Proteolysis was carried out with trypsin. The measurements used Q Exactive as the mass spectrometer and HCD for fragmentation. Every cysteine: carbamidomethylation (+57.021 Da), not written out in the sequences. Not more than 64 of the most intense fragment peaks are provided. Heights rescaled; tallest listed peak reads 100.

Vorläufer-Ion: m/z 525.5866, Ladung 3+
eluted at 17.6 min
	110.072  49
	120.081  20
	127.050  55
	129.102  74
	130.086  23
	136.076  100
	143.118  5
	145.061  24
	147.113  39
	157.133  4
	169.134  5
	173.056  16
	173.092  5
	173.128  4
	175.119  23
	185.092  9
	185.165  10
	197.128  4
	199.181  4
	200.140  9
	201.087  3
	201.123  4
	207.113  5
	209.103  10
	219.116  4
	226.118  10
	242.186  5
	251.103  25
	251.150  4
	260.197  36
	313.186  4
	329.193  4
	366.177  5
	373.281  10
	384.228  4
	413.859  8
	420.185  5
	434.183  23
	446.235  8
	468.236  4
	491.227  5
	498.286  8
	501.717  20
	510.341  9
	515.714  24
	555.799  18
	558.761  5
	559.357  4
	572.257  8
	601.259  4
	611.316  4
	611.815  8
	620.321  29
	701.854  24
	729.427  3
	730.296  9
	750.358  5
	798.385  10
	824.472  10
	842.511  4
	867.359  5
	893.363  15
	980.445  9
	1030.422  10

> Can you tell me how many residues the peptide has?
13 residues in total.

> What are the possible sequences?
GDYEDRVDDHIIK 99%

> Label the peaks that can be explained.
* 110.072 = immonium H
* 129.102 = y1-H2O
* 130.086 = y1-NH3
* 136.076 = immonium Y
* 145.061 = a2
* 147.113 = y1
* 173.056 = b2
* 242.186 = y2-H2O
* 251.150 = int. HI
* 260.197 = y2
* 313.186 = y5^2
* 366.177 = int. DHI
* 373.281 = y3
* 468.236 = y11^3
* 498.286 = y8^2
* 510.341 = y4
* 555.799 = y9^2
* 611.316 = y10-H2O^2
* 620.321 = y10^2
* 701.854 = y11^2
* 750.358 = y12-H2O^2